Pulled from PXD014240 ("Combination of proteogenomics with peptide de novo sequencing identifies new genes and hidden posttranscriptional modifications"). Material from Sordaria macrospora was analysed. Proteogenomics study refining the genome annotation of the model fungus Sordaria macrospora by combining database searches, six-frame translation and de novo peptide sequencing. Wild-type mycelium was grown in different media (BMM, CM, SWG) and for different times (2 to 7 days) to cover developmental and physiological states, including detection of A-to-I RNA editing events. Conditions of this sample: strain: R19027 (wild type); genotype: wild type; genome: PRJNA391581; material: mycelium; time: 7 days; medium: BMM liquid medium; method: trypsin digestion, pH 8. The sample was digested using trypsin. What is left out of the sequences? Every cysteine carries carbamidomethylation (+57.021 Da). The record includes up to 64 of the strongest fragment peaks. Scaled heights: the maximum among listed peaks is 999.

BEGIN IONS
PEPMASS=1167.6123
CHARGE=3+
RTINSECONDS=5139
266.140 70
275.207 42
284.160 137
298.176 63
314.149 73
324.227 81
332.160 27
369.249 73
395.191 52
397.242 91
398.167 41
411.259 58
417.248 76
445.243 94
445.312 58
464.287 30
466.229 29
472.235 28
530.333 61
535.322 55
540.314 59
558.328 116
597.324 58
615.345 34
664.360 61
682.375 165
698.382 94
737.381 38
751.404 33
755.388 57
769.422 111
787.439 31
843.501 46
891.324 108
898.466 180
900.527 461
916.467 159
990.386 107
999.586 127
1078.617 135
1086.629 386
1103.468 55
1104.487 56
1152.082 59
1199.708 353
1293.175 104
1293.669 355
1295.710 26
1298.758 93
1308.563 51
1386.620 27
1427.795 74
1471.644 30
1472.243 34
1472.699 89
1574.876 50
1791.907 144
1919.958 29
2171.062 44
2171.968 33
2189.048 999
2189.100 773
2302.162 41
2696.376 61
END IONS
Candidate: FSPLLGTAEPSVIPGNEGCFEVLSVGGNVQGLKK
Confidence: almost certain
Modified residues: only the fixed ones | Molecular formula: C156H250N40O49S | Calculated monoisotopic mass: 3499.8021 Da | Share of listed intensity explained: 61% | Bond coverage: 19 of 33 | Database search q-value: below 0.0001
Peak labels:
m/z 275.207: y2
m/z 284.160: internal PSV
m/z 298.176: internal SPL
m/z 314.149: b3-H2O
m/z 324.227: internal PLL
m/z 332.160: b3
m/z 397.242: internal PSVI
m/z 398.167: internal PGNE
m/z 411.259: internal SPLL
m/z 417.248: a4
m/z 445.243: b4
m/z 445.312: y4
m/z 530.333: a5
m/z 540.314: b5-H2O
m/z 558.328: b5
m/z 615.345: b6
m/z 698.382: b7-H2O
m/z 769.422: b8-H2O
m/z 787.439: b8
m/z 843.501: y8
m/z 898.466: b9-H2O
m/z 900.527: y9
m/z 916.467: b9
m/z 999.586: y10
m/z 1086.629: y11
m/z 1199.708: y12
m/z 1293.175: y25²⁺
m/z 1298.758: y13
m/z 1427.795: y14
m/z 1472.243: y29²⁺
m/z 1574.876: y15
m/z 1791.907: y17
m/z 2171.062: y21-H2O
m/z 2189.100: y21
m/z 2302.162: y22
m/z 2696.376: y26-H2O